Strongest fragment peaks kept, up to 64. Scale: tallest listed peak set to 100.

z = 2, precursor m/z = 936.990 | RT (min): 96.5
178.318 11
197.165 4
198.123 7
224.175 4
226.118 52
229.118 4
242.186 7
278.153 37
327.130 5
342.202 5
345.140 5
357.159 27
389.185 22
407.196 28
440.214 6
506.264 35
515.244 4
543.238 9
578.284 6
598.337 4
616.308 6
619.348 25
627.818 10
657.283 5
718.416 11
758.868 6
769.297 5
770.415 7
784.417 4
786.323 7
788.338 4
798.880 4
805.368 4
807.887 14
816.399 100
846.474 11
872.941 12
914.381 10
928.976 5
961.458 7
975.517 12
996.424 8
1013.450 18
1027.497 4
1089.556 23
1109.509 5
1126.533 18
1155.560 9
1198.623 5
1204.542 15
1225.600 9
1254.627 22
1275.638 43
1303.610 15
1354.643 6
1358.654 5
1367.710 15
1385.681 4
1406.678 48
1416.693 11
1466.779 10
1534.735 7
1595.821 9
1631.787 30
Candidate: KLPQMWNEQVIVEMK
Estimated confidence: 0.99
Modifications: none
Formula: C84H137N21O23S2
Bond coverage: 13 of 14
Residues the ladder does not order: M14-K15
Peak assignments:
y2	278.15
y3	407.20
y4	506.26
y5	619.35
y6	718.42
y7	846.47
y8	975.52
y9	1089.56
y10	1275.64
y11	1406.68
y12	1534.74
y13	1631.79
y13^2+	816.40
y14^2+	872.94
b2	242.19
b5	598.34
b6	784.42
b8	1027.50
b9	1155.56
b9^2+	578.28
b10	1254.63
b10^2+	627.82
b11	1367.71
b12	1466.78
b13	1595.82
y3-18	389.19
y12-18^2+	758.87
y13-17^2+	807.89
b2-18	224.18
internal PQ-28	198.12
internal PQ	226.12
internal VE	229.12
internal IVE	342.20
internal PQM	357.16
internal PQMW	543.24
internal PQMWN	657.28
internal PQMWNE	786.32

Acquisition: Recorded for this sample: organism: Homo sapiens; method: Orbitrap Fusion Lumos, trypsin digest, EThcD. The sample was digested using trypsin. The spectra were recorded with HCD fragmentation.